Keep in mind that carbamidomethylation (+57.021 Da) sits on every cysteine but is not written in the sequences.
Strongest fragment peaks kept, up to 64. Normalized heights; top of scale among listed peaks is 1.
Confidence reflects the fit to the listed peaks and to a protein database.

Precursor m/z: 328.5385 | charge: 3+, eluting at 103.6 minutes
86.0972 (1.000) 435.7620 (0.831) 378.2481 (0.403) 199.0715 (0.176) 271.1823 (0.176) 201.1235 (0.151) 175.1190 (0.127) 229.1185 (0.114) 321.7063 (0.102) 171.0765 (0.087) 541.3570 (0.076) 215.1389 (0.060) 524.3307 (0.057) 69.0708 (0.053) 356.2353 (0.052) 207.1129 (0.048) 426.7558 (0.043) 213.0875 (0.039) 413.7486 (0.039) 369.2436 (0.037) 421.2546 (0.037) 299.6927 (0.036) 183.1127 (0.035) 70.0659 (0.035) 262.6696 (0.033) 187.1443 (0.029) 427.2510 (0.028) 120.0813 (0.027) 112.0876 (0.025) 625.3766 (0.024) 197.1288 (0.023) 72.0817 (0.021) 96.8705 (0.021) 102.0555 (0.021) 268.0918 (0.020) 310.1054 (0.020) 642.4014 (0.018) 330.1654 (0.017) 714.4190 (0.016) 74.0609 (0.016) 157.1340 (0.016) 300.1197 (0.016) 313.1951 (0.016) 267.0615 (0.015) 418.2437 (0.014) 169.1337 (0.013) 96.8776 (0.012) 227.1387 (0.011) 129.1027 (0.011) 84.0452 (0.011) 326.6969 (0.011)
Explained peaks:
175.1190: y1 +R
541.3570: y4 +PLR
271.1823: y4^2
642.4014: y5 +T
321.7063: y5^2
378.2481: y6^2 +L
435.7620: y7^2 +D
229.1185: b2 +ID
524.3307: y4-17
262.6696: y4-17^2
625.3766: y5-17
313.1951: y5-17^2
369.2436: y6-18^2
426.7558: y7-18^2
427.2510: y7-17^2
201.1235: a2
187.1443: int LT-28
197.1288: int LT-18
215.1389: int LT
330.1654: int DLT
70.0659: immonium P
74.0609: immonium T
86.0972: immonium L/I
112.0876: immonium R-17
Assignment: IDLTPLRR
Chance of being right: 0.99
Competing matches: none in contention
Molecular formula: C43H78N14O12; Monoisotopic mass: 982.5924 Da; Explained intensity: 80%; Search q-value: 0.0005; Observed mass: 982.594 Da; Order taken from the database: P5-R7

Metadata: The sample: organism: Synechococcus; treatment: cyanophage infection. The proteins were cleaved with trypsin. Peptides were fragmented with HCD and the spectra were recorded on Q Exactive.